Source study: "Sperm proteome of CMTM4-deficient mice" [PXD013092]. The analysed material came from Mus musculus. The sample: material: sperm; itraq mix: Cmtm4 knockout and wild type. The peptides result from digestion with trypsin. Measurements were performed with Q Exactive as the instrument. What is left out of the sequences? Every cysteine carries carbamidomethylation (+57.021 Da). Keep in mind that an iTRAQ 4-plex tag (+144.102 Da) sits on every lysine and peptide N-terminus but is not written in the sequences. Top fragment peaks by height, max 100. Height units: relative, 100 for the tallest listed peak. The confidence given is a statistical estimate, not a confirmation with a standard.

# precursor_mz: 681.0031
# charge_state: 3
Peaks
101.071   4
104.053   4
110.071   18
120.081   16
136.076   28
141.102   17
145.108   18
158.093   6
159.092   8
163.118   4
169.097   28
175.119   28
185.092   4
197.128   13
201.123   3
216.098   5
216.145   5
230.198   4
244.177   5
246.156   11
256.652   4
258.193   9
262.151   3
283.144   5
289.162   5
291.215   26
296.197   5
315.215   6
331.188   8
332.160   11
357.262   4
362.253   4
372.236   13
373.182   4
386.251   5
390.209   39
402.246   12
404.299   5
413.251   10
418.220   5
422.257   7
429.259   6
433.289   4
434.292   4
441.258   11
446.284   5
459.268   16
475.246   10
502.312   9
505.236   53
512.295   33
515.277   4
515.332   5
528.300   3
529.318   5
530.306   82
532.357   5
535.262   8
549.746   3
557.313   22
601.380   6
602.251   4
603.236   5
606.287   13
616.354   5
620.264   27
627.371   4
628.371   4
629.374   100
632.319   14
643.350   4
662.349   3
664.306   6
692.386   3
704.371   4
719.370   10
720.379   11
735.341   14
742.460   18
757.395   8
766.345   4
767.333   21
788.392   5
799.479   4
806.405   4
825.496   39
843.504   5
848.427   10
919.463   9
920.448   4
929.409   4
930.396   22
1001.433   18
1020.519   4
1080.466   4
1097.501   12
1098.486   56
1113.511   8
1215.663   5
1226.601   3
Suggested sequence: AVCMLSNTTAIAEAW[Dioxidation]AR
Posterior probability: 40%
Assigned peaks:
y1 175.119
whole tag 145.108
y6 735.341
b4 606.287
y2 246.156
b3 475.246
b5 719.370
y7 848.427
y8 919.463
y4 535.262
immonium W 159.092
b2 315.215
y1-NH3 158.093
y5 664.306
b1 216.145
b6-H2O 788.392
b6 806.405
y9 1020.519
b7 920.448
immonium M 104.053